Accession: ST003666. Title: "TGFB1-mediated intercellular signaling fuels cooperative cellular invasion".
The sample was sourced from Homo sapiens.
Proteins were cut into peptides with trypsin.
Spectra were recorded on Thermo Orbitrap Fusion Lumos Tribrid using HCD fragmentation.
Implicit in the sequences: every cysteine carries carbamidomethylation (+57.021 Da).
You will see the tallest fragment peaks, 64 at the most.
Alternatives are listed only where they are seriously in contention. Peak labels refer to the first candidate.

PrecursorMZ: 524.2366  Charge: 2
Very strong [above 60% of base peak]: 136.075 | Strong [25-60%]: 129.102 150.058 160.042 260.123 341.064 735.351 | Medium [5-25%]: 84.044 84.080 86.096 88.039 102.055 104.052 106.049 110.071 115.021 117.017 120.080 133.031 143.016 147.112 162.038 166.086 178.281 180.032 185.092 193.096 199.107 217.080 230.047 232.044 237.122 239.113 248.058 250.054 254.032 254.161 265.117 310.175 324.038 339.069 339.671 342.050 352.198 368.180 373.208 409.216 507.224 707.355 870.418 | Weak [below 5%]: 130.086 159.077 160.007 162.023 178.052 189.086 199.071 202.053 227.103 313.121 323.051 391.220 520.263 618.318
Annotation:
150.058 → y1
313.121 → y2
254.161 → b2
391.220 → b3
520.263 → b4
339.671 → b6(2+)
735.351 → b7
368.180 → b7(2+)
373.208 → b3-H2O
707.355 → a7
84.044 → E-H2O immonium
102.055 → E immonium
104.052 → M immonium
110.071 → H immonium
136.075 → Y immonium
Call: RPHETGGYM (confidence 99%)
Mods: none
Chemical formula: C44H66N14O14S
Calculated mass: 1046.4604 Da
Precursor error: -1.6 ppm
Intensity explained: 31%
Bonds covered: 6 of 8
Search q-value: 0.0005
Protein: Fibronectin (FN1, P02751)
Peptide ends: one end was not made by the enzyme